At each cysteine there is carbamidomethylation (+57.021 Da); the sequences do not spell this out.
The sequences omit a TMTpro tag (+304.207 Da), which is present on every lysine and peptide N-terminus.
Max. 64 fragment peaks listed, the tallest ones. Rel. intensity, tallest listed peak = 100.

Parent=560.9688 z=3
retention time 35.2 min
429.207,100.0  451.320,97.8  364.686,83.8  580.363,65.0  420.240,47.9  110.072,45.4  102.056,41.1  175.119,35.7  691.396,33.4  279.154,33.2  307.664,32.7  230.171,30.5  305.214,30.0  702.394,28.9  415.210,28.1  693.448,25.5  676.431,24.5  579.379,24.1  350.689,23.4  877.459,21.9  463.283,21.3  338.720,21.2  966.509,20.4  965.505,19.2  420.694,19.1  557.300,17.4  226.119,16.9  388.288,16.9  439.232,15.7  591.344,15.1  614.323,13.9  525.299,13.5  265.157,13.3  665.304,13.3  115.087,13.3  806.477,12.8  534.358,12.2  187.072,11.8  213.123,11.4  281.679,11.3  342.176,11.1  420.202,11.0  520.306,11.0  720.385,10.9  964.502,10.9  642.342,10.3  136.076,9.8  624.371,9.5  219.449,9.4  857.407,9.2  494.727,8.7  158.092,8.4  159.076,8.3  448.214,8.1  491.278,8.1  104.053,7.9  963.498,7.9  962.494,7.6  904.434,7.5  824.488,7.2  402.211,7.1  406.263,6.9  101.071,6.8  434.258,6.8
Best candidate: DHGNEMIEK (confidence 99%)
Modifications: only the fixed ones; Formula: C59[13C]14H119N15[15N]4O23S; Calculated monoisotopic mass: 1679.8798 Da; Error: +2.8 ppm; Share of listed intensity explained: 52%; Bonds covered: 8 of 8; Observed mass: 1679.885 Da; Residues whose order the peaks leave open: none
Labelled peaks:
  102.056 immonium E
  104.053 immonium M
  110.072 immonium H
  279.154 b2 2+
  281.679 y2-H2O 2+
  305.214 intact tag
  307.664 b3 2+
  364.686 b4 2+
  420.202 b5-H2O 2+
  420.240 b1
  420.694 b5-NH3 2+
  429.207 b5 2+
  451.320 y1
  494.727 b6 2+
  557.300 b2
  580.363 y2
  614.323 b3
  693.448 y3
  806.477 y4-H2O
  824.488 y4
  857.407 b5

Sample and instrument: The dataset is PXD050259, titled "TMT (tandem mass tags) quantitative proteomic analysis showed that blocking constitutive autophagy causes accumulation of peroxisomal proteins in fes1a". Taxon: Arabidopsis thaliana. Peptides were produced with trypsin as the protease. Measured on Q Exactive HF (HCD).